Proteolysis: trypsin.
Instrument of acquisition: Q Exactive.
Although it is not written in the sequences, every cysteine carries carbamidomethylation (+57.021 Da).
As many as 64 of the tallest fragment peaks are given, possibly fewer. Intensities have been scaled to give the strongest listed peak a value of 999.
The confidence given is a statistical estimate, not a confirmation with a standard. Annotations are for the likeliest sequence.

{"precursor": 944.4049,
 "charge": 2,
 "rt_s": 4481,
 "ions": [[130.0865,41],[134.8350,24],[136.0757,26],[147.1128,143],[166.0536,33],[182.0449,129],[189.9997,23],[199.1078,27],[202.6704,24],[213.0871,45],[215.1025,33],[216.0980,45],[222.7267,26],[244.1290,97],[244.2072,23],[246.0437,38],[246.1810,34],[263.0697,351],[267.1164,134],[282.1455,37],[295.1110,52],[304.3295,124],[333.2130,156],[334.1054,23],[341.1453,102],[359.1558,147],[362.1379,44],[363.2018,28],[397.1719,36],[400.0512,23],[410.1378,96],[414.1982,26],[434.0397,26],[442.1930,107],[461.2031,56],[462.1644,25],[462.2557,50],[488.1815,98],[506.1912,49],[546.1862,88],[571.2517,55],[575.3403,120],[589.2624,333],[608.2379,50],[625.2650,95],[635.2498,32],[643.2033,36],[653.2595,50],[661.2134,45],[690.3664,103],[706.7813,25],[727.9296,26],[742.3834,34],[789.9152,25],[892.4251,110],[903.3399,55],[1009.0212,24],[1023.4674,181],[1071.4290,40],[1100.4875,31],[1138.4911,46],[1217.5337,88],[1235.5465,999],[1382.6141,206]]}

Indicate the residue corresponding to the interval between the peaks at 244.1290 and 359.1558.
Gap 115.0268: aspartate (D), residue mass 115.0269.

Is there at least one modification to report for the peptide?
Yes, it bears oxidation on M5.

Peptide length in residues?
A total of 17 residues.

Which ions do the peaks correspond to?
m/z 130.09: y1-NH3
m/z 147.11: y1
m/z 213.09: int. PD
m/z 215.10: int. VD
m/z 244.13: b3
m/z 246.18: y2
m/z 263.07: int. DM[Oxidation]
m/z 267.12: int. M[Oxidation]F-CO
m/z 295.11: int. M[Oxidation]F
m/z 333.21: y3
m/z 334.11: int. DMS
m/z 341.15: b4-H2O
m/z 359.16: b4
m/z 362.14: int. VDM[Oxidation]
m/z 410.14: int. DM[Oxidation]F
m/z 442.19: b5-CH4SO
m/z 462.26: y4
m/z 488.18: b5-H2O
m/z 506.19: b5
m/z 546.19: int. PDMSD
m/z 575.34: y5
m/z 589.26: b6-CH4SO
m/z 625.27: a6
m/z 635.25: b6-H2O
m/z 653.26: b6
m/z 661.21: int. PDMSDD
m/z 690.37: y6
m/z 892.43: y8
m/z 1023.47: y9
m/z 1138.49: y10
m/z 1217.53: y11-H2O
m/z 1235.55: y11
m/z 1382.61: y12

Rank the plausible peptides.
SGVDM[Oxidation]FPDMSDDLESVK [firm, 99%]

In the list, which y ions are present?
y1, y2, y3, y4, y5, y6, y8, y9, y10, y11 and y12.